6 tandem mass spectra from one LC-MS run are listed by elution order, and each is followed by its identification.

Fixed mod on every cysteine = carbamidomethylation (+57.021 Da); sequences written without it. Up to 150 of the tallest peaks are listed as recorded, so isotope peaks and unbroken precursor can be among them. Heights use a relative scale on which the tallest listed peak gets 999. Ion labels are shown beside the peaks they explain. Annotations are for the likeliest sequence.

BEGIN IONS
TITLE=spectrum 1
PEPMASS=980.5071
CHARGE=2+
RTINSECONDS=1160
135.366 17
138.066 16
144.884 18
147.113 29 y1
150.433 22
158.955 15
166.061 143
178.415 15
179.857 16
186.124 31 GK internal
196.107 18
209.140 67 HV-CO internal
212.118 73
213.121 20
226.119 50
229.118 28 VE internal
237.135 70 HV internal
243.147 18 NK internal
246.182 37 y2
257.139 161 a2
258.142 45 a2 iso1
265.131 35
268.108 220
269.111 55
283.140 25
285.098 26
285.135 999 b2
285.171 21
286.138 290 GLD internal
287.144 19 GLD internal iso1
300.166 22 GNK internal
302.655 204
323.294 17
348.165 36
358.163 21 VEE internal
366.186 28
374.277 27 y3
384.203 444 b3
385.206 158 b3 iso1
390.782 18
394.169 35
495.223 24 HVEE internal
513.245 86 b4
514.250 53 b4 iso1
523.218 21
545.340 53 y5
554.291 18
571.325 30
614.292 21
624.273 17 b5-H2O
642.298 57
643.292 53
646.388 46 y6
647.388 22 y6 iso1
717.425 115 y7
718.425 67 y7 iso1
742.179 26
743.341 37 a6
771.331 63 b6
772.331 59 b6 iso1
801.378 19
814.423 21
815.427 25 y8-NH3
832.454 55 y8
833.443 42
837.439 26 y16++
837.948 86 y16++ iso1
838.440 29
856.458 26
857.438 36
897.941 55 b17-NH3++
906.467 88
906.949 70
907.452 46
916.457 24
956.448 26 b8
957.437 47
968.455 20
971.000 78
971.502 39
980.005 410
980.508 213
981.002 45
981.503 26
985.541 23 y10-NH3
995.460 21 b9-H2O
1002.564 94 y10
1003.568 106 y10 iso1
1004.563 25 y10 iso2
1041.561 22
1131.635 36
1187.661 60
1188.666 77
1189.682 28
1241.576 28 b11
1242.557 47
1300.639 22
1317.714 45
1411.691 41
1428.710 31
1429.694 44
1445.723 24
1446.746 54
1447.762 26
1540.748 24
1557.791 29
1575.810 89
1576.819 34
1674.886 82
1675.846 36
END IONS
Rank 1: FHVEEEGKGLDATGNKVK via the M+2 peak 99%
PTMs: none; Bond coverage: 12 of 17; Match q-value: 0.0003; Species: Echinococcus multilocularis; Order taken from the database: F1-H2, G7-K8, G9-L10, G14-N15

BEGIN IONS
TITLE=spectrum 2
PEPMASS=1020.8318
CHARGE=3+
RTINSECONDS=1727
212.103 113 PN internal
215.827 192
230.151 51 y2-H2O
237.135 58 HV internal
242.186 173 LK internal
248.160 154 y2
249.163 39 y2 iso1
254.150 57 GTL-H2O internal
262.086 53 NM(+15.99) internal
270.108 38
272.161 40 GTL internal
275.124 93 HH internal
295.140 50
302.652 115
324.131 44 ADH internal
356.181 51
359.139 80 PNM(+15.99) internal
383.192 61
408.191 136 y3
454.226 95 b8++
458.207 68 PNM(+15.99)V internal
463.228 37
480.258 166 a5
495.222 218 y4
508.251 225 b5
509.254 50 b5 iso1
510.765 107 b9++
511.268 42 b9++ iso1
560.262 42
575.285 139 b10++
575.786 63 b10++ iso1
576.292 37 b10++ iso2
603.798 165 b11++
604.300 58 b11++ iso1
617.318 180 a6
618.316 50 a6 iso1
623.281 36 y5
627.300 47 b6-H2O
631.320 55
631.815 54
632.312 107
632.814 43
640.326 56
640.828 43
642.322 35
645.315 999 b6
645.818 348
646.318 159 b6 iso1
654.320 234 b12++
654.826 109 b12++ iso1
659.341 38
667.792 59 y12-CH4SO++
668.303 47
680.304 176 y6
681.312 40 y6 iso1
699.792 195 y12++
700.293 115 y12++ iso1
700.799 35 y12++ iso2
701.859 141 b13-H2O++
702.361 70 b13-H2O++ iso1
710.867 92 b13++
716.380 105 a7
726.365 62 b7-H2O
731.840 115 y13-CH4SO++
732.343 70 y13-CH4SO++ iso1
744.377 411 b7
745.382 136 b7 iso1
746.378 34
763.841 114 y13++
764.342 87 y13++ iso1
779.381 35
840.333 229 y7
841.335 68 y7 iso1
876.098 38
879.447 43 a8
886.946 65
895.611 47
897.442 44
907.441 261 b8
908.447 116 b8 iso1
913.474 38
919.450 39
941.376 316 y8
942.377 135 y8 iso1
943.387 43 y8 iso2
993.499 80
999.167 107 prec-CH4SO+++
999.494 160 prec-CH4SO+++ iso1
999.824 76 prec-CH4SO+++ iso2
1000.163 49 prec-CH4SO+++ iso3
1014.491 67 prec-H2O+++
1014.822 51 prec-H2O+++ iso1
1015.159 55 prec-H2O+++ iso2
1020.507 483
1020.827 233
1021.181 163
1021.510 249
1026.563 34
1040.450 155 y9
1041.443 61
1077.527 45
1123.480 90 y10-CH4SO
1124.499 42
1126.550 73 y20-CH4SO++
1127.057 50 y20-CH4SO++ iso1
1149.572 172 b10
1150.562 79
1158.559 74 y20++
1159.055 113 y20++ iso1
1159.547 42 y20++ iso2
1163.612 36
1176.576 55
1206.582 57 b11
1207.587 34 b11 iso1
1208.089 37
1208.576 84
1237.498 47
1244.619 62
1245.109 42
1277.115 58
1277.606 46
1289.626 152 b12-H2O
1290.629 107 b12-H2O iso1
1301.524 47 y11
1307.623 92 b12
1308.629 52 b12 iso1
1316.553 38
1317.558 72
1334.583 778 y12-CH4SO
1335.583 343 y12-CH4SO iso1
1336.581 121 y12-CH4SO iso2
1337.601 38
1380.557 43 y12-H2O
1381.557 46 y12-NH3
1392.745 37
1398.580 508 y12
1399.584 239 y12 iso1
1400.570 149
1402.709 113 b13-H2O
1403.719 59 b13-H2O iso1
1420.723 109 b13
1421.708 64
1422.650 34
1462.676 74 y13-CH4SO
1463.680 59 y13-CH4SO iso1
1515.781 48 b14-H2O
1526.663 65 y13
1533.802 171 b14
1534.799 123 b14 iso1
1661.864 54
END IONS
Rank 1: ALADHHVYLEGTLLKPNM(+15.99)VTCGQSCTK via the M+1 peak 99%
PTMs: oxidation on M18; Bond coverage: 20 of 26; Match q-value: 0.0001; Order taken from the database: A1-H5, N17-M18, T26-K27

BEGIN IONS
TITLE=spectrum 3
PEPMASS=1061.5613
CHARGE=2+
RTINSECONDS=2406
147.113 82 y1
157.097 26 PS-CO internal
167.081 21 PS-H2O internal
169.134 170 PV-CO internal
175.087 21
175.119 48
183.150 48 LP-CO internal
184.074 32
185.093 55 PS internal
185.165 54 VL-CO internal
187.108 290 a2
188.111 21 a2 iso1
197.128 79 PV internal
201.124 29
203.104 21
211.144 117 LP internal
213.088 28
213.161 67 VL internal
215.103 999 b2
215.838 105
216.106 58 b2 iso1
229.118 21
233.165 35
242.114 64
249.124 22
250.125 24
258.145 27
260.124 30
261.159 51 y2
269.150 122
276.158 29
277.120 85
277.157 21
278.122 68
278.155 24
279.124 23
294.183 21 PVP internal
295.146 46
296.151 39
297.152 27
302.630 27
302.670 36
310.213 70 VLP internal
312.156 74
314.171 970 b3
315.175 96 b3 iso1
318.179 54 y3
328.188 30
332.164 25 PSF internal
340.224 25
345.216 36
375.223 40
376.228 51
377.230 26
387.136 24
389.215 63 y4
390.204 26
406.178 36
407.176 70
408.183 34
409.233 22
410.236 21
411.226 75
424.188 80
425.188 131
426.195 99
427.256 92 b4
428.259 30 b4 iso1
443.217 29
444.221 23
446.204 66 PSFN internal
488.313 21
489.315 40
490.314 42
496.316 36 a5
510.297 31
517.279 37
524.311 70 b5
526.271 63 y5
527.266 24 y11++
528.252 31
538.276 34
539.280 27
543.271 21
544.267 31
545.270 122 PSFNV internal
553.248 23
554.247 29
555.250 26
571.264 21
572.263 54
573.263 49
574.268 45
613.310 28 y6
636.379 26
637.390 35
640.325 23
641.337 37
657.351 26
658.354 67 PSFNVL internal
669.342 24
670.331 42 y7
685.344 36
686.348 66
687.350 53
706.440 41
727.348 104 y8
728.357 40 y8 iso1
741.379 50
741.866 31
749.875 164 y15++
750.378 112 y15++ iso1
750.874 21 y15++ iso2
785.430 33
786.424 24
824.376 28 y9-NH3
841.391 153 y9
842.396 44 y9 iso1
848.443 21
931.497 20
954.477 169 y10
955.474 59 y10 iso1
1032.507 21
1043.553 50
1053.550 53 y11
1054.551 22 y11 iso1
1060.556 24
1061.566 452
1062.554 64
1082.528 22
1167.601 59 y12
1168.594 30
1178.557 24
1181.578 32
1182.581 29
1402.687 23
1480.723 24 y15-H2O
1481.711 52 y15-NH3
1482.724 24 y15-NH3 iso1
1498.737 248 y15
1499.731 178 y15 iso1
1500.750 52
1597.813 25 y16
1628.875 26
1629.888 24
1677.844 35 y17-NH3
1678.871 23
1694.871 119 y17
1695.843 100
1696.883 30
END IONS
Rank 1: DVVLPVPSFNVLNGGSHAGNK via the M+1 peak 99%
PTMs: none; Bond coverage: 17 of 20; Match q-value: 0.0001; Species: Echinococcus multilocularis; Order taken from the database: D1-V2, P7-F9

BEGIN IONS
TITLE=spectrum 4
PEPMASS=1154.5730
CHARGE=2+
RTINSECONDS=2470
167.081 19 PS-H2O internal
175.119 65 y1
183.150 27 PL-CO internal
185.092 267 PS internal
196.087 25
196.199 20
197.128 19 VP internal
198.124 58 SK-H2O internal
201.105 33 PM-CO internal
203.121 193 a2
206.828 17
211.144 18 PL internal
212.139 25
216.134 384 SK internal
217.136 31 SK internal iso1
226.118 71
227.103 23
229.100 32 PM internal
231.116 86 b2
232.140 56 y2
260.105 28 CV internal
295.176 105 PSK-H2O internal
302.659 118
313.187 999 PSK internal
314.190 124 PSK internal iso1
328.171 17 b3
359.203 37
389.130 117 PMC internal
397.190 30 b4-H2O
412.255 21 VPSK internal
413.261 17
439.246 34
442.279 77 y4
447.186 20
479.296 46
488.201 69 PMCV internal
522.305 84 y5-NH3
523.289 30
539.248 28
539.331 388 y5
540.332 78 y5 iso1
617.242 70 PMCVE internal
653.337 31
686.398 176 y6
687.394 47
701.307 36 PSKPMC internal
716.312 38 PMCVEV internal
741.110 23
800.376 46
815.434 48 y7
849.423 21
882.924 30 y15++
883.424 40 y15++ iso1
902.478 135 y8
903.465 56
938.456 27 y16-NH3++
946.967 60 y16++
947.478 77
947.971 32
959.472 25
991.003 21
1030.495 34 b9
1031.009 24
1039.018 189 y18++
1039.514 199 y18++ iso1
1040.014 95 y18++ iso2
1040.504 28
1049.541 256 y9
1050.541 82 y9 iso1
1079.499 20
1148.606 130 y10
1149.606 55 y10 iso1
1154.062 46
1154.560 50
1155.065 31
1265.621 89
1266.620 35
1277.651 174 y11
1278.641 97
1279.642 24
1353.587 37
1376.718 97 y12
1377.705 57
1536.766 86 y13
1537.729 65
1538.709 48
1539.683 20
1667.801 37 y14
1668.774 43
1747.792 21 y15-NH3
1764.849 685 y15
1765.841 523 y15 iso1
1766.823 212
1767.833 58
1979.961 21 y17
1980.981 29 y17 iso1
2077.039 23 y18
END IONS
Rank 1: MVPSKPMCVEVFSEFPPLGR via the M+1 peak 99%
PTMs: only the fixed ones; Bond coverage: 17 of 19; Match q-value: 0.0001; Order taken from the database: M1-V2, P17-L18

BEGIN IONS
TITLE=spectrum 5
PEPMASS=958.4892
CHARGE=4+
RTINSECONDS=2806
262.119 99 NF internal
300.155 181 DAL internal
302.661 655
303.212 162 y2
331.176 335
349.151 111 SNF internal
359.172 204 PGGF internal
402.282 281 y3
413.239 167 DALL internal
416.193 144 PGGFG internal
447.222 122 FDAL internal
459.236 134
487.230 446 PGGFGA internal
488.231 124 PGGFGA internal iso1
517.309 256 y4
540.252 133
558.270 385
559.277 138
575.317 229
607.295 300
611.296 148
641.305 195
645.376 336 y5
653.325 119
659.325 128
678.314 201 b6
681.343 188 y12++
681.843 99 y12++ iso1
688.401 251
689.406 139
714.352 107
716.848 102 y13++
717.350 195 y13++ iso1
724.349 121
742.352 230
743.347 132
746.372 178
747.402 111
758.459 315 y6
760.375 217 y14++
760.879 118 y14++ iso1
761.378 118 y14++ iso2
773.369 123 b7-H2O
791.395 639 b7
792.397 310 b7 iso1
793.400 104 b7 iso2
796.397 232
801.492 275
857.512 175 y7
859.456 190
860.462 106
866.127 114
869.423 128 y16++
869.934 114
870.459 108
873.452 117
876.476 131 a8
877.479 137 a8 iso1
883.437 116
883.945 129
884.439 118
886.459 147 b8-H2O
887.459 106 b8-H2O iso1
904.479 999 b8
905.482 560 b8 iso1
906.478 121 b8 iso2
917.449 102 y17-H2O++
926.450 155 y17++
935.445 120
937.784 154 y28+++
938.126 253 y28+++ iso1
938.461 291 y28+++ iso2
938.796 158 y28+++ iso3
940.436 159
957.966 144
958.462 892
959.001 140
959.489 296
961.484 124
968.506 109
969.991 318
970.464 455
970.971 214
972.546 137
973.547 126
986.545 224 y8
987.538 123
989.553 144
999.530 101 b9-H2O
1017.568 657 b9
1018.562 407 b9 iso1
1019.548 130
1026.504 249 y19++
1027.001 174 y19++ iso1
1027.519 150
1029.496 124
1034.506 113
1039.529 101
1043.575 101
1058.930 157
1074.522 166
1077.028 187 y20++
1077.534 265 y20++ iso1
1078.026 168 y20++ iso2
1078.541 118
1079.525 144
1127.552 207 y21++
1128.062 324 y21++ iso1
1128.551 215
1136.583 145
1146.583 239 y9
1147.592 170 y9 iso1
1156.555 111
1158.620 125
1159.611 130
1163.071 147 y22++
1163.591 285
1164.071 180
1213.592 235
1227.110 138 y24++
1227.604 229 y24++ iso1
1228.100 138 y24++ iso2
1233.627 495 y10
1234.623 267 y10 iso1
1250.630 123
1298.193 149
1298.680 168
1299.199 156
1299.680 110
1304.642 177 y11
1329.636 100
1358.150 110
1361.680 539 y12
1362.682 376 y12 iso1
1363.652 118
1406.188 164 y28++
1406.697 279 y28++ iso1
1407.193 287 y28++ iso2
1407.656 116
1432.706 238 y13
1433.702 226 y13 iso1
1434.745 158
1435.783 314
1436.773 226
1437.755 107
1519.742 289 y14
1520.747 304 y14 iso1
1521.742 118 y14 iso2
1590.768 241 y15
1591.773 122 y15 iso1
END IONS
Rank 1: SEKFDALLIPGGFGAATTLSNFASAGASCEVLQDVKR via the M+3 peak 99%
PTMs: only the fixed ones; Bond coverage: 25 of 36; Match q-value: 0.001; Species: Echinococcus multilocularis; Order taken from the database: S1-A6, P10-F13, G14-A15, L19-S20, K36-R37

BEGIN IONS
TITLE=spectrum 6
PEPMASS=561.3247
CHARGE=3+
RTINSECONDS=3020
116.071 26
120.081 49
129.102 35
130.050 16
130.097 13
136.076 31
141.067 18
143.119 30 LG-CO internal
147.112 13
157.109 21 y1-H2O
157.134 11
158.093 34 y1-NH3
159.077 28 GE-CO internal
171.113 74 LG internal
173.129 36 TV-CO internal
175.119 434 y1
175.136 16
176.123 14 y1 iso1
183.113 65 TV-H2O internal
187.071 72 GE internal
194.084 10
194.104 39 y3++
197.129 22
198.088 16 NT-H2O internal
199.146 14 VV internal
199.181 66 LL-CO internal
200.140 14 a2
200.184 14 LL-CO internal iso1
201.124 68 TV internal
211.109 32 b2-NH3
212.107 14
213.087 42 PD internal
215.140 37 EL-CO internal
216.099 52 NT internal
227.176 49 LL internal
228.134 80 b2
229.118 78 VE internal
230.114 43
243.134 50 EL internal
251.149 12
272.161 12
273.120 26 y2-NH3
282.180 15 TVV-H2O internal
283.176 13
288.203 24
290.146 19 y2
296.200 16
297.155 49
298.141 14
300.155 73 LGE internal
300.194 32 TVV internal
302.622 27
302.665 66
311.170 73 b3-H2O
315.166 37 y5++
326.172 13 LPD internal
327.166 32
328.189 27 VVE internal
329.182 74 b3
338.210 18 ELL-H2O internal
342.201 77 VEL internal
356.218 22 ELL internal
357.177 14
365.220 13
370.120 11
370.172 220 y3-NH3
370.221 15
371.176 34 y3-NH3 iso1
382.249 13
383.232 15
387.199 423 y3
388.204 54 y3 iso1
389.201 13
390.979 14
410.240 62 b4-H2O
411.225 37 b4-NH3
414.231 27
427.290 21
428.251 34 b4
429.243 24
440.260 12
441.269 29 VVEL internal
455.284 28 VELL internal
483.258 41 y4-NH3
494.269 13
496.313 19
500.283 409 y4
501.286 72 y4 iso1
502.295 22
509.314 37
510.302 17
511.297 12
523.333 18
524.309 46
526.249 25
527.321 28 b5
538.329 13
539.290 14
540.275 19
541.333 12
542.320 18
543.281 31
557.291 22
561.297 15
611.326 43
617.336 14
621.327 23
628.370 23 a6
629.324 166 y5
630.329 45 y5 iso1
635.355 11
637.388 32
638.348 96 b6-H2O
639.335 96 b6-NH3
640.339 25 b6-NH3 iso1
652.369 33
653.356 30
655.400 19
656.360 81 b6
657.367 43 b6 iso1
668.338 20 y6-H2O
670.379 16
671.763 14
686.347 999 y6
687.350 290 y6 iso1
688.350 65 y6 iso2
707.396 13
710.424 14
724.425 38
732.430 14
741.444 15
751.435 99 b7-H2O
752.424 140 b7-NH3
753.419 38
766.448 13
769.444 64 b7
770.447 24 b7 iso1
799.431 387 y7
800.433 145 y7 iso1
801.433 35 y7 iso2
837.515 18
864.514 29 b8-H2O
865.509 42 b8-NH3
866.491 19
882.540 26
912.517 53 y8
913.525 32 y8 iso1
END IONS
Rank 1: LNTVVELLLGELPDR via the M+1 peak 99%
PTMs: none; Bond coverage: 13 of 14; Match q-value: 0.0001; Species: Echinococcus multilocularis; Order taken from the database: L1-N2

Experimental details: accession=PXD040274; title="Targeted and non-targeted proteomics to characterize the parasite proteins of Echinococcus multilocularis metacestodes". The biological source of the sample is Echinococcus multilocularis. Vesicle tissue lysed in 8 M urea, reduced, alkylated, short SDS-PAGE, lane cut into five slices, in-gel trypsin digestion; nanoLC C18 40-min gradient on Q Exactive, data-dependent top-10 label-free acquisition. The sample: material: metacestode vesicle tissue; method: nanoLC C18, Q Exactive, data-dependent label-free. The proteins underwent trypsin digestion. Peptides were fragmented with HCD.